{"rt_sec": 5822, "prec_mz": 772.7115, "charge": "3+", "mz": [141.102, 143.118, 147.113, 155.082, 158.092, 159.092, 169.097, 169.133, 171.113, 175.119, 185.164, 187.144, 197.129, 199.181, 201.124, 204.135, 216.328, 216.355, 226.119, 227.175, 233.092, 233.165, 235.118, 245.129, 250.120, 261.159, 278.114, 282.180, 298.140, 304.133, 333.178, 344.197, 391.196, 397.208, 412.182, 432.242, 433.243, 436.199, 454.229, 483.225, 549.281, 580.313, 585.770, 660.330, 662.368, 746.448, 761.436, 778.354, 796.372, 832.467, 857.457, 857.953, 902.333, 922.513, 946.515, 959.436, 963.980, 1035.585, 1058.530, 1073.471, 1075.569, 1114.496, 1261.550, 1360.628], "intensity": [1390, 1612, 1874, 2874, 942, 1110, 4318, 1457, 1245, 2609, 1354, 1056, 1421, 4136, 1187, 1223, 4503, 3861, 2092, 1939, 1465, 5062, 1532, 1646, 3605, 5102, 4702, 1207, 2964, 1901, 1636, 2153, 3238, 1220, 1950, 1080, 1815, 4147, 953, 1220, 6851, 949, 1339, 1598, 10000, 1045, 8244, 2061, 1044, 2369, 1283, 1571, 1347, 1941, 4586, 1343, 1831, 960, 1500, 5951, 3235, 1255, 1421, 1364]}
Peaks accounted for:
| m/z | ion |
|---|---|
| 175.119 | y1+ |
| 436.199 | y3+ |
| 549.281 | y4+ |
| 662.368 | y5+ |
| 761.436 | y6+ |
| 832.467 | y7+ |
| 946.515 | y8+ |
| 1075.569 | y9+ |
| 245.129 | b2+ |
| 344.197 | b3+ |
| 796.372 | b7+ |
| 959.436 | b8+ |
| 1073.471 | b9+ |
| 158.092 | y1-NH3+ |
| 1058.530 | y9-NH3+ |
| 778.354 | b7-H2O+ |
| 298.140 | int PAE |
| 412.182 | int NPAE |
Best hit: FPVFSMSYNPAENAVLLC[Carbamidomethyl]TR (99%)
Monoisotopic mass: 2315.1079 Da | Intensity explained: 41% | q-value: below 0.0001 | Organism: Bos taurus | Neutral mass: 2315.113 Da | Order not shown by the fragments: F1-P2, F4-S7, P10-A11, C18-T19

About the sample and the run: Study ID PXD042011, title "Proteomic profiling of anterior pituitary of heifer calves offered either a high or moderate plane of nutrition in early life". The sample was prepared from Bos taurus. The protease used was trypsin. Acquisition details: instrument Q Exactive HF, fragmentation HCD.